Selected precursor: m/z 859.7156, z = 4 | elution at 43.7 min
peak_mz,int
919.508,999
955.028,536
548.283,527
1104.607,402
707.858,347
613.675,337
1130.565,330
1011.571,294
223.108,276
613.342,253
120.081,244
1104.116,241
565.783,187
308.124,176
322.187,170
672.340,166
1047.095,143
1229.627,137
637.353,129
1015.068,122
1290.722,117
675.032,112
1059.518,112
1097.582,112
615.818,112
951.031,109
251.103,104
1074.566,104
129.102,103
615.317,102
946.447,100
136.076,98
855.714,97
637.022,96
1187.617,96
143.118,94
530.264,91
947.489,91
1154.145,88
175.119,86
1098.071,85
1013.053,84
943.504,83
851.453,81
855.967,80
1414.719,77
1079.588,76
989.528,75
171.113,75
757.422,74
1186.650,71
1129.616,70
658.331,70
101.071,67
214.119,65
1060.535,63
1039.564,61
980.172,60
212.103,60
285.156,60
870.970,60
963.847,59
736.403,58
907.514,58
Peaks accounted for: 101.071 = immonium Q, 120.081 = immonium F, 143.118 = AV-CO internal, 171.113 = AV internal, 175.119 = y1, 212.103 = PN internal, 214.119 = VN internal, 285.156 = AVN internal, 322.187 = y2, 530.264 = b9^2, 548.283 = y4, 565.783 = b10^2, 613.342 = y15^3, 613.675 = y15^3 isotope, 615.317 = b11^2, 615.818 = b11^2 isotope, 637.022 = y16^3, 637.353 = y16^3 isotope, 672.340 = b12^2, 707.858 = b13^2, 736.403 = y19^3, 757.422 = y12^2, 870.970 = y14^2, 919.508 = y15^2, 946.447 = b8, 955.028 = y16^2, 1011.571 = y17^2, 1047.095 = y18^2, 1059.518 = b9, 1104.116 = y19^2, 1130.565 = b10, 1229.627 = b11, 1414.719 = b13
Suggested sequence: GNDQVRFELAVNALAPNIKVIAPWRDPEFR, probability 90%
Mods: none | Formula: C156H243N45O43 | Calculated monoisotopic mass: 3434.8211 Da | Precursor error: +3.5 ppm | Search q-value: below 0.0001 | Protein match: Argininosuccinate synthase (argG, B2UP27) | Residues: 119-148 | Protein's organism: Akkermansia muciniphila | Stretches of unproven order: G1-E8, N17-I18, K19-D26, P27-E28

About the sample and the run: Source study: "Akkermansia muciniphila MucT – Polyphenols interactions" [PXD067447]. Origin (species): Akkermansia muciniphila ATCC BAA-835. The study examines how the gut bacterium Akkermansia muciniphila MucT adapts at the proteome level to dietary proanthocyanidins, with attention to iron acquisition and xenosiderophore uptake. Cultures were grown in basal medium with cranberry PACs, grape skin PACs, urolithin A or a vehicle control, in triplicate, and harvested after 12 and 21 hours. Protease: trypsin. Instrument and fragmentation method: Orbitrap Exploris 480, HCD.